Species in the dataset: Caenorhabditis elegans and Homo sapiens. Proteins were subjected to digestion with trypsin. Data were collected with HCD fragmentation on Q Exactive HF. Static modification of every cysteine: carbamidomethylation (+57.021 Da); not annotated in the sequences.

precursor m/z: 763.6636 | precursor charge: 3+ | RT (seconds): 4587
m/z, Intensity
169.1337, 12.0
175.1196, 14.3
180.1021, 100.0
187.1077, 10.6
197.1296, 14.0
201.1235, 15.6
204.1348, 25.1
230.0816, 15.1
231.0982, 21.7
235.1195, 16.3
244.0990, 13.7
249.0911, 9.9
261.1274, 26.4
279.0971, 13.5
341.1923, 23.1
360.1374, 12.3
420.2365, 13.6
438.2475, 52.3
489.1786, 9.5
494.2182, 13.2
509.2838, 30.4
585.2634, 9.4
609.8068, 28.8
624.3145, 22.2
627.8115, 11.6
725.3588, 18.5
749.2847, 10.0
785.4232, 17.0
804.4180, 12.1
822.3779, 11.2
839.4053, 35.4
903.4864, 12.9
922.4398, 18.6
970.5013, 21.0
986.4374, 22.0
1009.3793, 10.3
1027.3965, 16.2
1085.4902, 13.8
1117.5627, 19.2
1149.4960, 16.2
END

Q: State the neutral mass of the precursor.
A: A neutral mass of 2287.969 Da follows from (m/z − 1.00728) × 3.

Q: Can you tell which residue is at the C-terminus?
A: K = lysine.

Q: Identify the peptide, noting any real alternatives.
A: LM[Oxidation]TEEEYDLYM[Oxidation]NTDAPHGK [0.99]

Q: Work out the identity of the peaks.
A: 187.1077 [y2-NH3], 197.1296 [b2-CH4SO], 204.1348 [y2], 231.0982 [int(TE)], 235.1195 [int(PH)], 249.0911 [int(M[Oxidation]T)], 261.1274 [b2], 279.0971 [int(YD)], 341.1923 [y3], 420.2365 [y4-H2O], 438.2475 [y4], 509.2838 [y5], 624.3145 [y6], 725.3588 [y7], 822.3779 [y8-NH3], 839.4053 [y8], 922.4398 [y9-CH4SO], 986.4374 [y9], 1009.3793 [b8-H2O], 1027.3965 [b8], 1149.4960 [y10]

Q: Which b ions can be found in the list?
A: b2 and b8.

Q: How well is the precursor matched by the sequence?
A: The m/z should be 763.6610 in theory, so the error is +3.3 ppm.

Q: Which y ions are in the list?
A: y2, y3, y4, y5, y6, y7, y8, y9 and y10.

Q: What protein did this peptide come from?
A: Bestrophin homolog 14 (best-14, Q19978, Caenorhabditis elegans), residues 152 to 170.